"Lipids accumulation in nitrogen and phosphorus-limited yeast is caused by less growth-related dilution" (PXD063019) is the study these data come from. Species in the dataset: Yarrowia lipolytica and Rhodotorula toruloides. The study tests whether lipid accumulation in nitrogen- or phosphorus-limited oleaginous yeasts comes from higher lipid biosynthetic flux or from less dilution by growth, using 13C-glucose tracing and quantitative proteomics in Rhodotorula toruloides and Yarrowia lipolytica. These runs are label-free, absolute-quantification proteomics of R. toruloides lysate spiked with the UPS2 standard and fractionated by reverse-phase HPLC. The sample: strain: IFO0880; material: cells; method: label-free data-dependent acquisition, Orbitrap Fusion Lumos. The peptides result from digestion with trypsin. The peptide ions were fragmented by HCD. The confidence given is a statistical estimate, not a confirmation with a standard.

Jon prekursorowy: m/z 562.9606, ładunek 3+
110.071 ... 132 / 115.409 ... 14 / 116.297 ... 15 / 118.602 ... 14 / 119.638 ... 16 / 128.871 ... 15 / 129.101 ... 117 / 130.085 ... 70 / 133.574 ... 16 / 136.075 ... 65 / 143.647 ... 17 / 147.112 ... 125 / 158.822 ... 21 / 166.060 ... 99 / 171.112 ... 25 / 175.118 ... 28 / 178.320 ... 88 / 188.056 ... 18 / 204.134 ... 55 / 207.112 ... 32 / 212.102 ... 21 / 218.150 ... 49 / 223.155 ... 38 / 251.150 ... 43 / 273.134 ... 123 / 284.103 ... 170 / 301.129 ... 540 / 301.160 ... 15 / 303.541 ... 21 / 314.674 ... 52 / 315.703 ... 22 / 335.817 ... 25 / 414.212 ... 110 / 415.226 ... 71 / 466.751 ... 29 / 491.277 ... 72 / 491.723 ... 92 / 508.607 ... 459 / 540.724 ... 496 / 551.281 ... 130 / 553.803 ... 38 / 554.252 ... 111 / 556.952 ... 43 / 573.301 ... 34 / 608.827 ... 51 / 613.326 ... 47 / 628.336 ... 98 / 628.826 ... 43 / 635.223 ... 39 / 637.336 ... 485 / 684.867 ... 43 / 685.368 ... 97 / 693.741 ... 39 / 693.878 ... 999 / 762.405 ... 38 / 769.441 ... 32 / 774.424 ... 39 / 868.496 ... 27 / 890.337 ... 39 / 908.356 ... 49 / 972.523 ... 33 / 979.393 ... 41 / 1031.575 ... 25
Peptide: YHLGANYVRPTPNGK - 0.99
Modified residues: none
Formula: C76H115N23O21
Monoisotopic mass: 1685.8638 Da
Precursor mass error: -2.3 ppm
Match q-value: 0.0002
Labelled peaks: 110.071: imm(H); 129.101: y1-H2O; 130.085: y1-NH3; 136.075: imm(Y); 147.112: y1; 171.112: internal LG; 204.134: y2; 212.102: internal PN; 223.155: internal HL-CO; 251.150: internal HL; 273.134: a2; 301.129: b2; 414.212: b3; 415.226: y4; 508.607: y14(3+); 556.952: precursor-H2O(3+); 573.301: y10(2+); 608.827: y11(2+); 613.326: y6; 628.336: y12-H2O(2+); 628.826: y12-NH3(2+); 637.336: y12(2+); 684.867: y13-H2O(2+); 685.368: b12(2+); 693.878: y13(2+); 762.405: y14(2+); 769.441: y7; 868.496: y8; 1031.575: y9